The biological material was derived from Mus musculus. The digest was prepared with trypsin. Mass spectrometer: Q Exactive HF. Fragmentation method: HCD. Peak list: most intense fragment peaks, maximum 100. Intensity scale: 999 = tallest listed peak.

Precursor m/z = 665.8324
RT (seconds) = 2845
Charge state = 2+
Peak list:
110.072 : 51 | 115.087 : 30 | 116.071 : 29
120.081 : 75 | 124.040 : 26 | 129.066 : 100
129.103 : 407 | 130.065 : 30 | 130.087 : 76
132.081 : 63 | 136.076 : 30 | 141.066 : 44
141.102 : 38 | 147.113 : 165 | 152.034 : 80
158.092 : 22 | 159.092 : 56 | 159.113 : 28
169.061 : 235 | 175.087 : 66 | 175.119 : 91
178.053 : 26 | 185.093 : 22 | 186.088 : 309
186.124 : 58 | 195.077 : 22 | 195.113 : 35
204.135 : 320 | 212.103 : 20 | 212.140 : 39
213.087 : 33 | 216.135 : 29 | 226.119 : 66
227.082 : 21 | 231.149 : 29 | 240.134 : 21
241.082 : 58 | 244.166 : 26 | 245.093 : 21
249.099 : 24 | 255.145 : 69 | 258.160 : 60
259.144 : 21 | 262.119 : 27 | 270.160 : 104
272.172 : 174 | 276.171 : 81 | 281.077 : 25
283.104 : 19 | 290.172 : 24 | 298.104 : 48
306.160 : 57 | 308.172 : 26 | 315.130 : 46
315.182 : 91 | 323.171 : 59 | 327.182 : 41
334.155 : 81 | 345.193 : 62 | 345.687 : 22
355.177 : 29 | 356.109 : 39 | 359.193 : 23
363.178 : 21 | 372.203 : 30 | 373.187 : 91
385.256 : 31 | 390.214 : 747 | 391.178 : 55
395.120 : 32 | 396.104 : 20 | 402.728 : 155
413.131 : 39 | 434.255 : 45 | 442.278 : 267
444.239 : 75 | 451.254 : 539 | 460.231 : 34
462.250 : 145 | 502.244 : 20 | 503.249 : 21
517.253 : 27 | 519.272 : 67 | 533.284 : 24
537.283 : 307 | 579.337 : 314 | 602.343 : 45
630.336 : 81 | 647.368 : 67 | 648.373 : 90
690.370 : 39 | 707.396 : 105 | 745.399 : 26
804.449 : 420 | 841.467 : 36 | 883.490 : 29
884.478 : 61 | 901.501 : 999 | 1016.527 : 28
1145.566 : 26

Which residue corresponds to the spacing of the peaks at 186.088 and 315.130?
gap=129.042; residue=glutamate (E); residue mass=129.043

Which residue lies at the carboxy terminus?
That is arginine (R).

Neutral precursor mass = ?
The value is 1329.650 Da, the product of (m/z − 1.00728) and 2.

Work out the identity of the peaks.
imm(H) 110.072, a_2 158.092, b_2-NH3 169.061, y_1 175.119, internal DP-CO 185.093, b_2 186.088, internal PP 195.113, internal DP 213.087, internal PQ 226.119, y_2-NH3 255.145, y_2 272.172, b_3-NH3 298.104, internal HGL 308.172, b_3 315.130, internal PPQ 323.171, y_6-NH3^2 345.687, internal PQH 363.178, y_3 385.256, y_7^2 402.728, b_4-NH3 413.131, y_4 442.278, y_8^2 451.254, internal PPQH 460.231, internal PPQHG 517.253, internal PQHGL 533.284, y_5 579.337, internal PPQHGL 630.336, y_6-NH3 690.370, y_6 707.396, y_7 804.449, y_8-NH3 884.478, y_8 901.501, y_9 1016.527, y_10 1145.566

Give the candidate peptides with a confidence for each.
GQEDPPQHGLPR (prob. 99%)